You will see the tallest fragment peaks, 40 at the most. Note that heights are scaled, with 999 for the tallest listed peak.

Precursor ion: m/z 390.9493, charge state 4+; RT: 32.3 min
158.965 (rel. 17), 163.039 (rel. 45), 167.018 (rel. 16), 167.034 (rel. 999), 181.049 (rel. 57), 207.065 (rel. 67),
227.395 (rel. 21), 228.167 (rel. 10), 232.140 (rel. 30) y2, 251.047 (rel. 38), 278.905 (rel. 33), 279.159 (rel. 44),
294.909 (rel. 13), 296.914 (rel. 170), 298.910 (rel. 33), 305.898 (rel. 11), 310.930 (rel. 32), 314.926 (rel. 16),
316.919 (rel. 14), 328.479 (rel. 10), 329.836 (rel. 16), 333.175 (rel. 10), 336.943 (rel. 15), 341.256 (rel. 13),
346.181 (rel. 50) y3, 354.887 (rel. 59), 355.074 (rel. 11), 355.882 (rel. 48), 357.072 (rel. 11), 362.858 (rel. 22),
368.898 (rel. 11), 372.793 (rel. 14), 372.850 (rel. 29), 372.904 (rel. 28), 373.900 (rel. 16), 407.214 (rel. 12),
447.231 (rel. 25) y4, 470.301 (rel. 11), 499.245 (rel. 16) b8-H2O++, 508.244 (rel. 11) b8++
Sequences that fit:
  HYKDDVKEVTNGR | 0.90
Modified residues: none
Mass error: -0.7 ppm
Explained intensity: 6%
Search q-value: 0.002
Measured neutral mass: 1559.768 Da
Order not shown by the fragments: H1-E8, G12-R13

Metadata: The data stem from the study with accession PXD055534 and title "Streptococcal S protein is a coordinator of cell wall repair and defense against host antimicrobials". Sample source (organism): Streptococcus pneumoniae D39. Cells grown in C+Y to OD600 0.2, detergent lysis and sonication, GFP-Trap pull-down; on-bead miST digestion (deoxycholate, chloroacetamide, Trypsin/LysC), SCX desalting; LC-MS/MS on Orbitrap Exploris 480. Sample details: strain: D39; material: cell lysate; medium: C+Y medium; time: exponential phase (OD600 0.2); extract: GFP-Trap pull-down. Digestion of the proteins employed trypsin. For these measurements the instrument was Orbitrap Exploris 480.